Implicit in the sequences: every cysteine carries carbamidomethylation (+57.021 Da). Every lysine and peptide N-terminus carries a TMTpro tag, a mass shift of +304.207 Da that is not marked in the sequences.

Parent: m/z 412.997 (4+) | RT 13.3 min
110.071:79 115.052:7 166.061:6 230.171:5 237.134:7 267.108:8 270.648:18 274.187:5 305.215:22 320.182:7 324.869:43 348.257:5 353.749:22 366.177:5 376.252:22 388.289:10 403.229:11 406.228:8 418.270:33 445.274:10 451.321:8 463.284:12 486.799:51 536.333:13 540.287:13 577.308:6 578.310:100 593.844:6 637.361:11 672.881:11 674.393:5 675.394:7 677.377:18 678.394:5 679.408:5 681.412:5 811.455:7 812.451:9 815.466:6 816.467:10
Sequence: ASDVHEVRK
Match probability: 99%
Also possible: none
PTMs: only the fixed ones
Elemental formula: C59[13C]14H123N17[15N]4O21
Explained intensity: 74%
Bonds covered: 7 of 8
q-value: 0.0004
Protein: Pyruvate kinase PKM (PKM, P14618)
Residues: 248-256
Marked peaks:
m/z 578.310: b_3
m/z 110.071: Imm-H
m/z 486.799: y_5++
m/z 324.869: y_5+++
m/z 418.270: y_4++
m/z 305.215: cleaved tag
m/z 376.252: b_1
m/z 353.749: y_3++
m/z 677.377: b_4
m/z 536.333: y_6++
m/z 463.284: b_2
m/z 637.361: y_8++
m/z 445.274: b_2-H2O
m/z 451.321: y_1
m/z 267.108: int(HE)
m/z 237.134: int(VH)
m/z 593.844: y_7++
m/z 366.177: int(VHE)
m/z 348.257: a_1

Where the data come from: In terms of species, the sample is from Homo sapiens. The study extends TMTpro isobaric tagging to a 35-plex set by adding deuterium-containing reporter variants, normalising non-deuterated and deuterated channels as separate sub-plexes joined by a bridge channel. The approach was applied to compare protein expression between human cell lines and to a cysteine chemoproteomics experiment for compounds binding Pin1 cysteine-113. Sample details: material: cells. Digest: trypsin. For these spectra the fragmentation method was HCD.